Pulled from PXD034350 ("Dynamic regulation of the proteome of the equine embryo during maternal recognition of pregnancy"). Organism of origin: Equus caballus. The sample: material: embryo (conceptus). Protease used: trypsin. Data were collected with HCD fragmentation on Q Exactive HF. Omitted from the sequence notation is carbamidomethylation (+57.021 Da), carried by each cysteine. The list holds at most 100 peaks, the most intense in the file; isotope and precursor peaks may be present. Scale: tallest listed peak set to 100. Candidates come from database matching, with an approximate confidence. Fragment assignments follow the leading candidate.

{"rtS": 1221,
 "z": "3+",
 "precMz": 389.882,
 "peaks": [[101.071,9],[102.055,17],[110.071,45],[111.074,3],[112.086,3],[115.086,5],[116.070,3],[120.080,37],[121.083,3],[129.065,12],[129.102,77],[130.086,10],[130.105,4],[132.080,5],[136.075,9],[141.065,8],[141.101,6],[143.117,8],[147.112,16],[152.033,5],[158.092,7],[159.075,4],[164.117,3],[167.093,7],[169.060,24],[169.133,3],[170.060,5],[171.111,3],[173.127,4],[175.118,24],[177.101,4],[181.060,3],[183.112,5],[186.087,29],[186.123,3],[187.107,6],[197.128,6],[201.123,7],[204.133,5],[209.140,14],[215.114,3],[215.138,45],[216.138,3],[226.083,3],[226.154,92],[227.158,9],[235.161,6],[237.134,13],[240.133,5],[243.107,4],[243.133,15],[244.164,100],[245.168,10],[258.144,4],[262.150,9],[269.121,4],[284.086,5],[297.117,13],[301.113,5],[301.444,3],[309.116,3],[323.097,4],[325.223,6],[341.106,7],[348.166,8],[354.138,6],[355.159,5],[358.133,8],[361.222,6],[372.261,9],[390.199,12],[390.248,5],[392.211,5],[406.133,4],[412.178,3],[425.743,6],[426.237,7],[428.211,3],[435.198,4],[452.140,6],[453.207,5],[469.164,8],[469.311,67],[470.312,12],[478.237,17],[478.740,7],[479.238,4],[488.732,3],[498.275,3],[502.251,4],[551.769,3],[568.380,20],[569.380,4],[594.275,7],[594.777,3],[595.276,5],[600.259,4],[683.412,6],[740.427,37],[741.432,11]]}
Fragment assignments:
244.164  y2
226.154  y2-H2O
129.102  y1-H2O
469.311  y4
215.138  a2
740.427  y7
568.380  y5
102.055  immonium E
147.112  y1
243.133  b2
470.312  y4 iso1
741.432  y7 iso1
130.086  y1-NH3
245.168  y2 iso1
101.071  immonium Q
372.261  y3
227.158  y2-H2O iso1
358.133  GQGD internal
426.237  y8-NH3 2+
235.161  y4 2+
325.223  VPK internal
425.743  y8-H2O 2+
683.412  y6
301.113  QGD internal
600.259  b6
569.380  y5 iso1
130.105  y1-H2O iso1
243.107  GQG internal
428.211  b4
Candidate: LEGQGDVPKPK (prob. 0.99)
Chemical formula: C51H86N14O17
Matched intensity: 54%
Protein match: SGT1 homolog, MIS12 kinetochore complex assembly cochaperone (SUGT1, A0A9L0S3F5)
Position in protein: 270-280
Taxon: Equus caballus
Stretches of unproven order: L1-E2, G3-Q4